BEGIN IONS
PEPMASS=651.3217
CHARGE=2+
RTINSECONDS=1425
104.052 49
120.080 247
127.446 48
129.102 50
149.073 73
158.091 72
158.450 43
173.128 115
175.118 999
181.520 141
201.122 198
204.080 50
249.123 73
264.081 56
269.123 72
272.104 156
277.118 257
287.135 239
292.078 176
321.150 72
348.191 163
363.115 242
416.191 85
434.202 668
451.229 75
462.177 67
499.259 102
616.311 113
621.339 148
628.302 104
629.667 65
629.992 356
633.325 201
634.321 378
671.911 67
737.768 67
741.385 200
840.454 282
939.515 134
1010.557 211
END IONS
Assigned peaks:
- 499.26: y5
- 628.30: y6
- 741.39: y7
- 840.45: y8
- 939.52: y9
- 1010.56: y10
- 292.08: b2
- 363.12: b3
- 462.18: b4
- 129.10: y1-18
- 264.08: a2
- 104.05: imm. M
Plausible peptides:
- MC[Carbamidomethyl]AVVIEHTGGK	confident, 99%
Formula: C54H92N16O17S2 | Theoretical neutral mass: 1300.6268 Da | Matched intensity: 24% | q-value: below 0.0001 | Order taken from the database: M1-C2, H8-K12

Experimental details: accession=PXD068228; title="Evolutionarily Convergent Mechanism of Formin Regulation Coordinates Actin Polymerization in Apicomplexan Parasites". The sample derives from Toxoplasma gondii ME49. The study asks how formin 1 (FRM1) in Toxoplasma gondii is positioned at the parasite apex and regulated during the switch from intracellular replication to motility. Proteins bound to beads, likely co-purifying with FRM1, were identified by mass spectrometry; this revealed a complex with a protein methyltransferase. Digestion protease: trypsin. The measurements were made on Orbitrap Eclipse.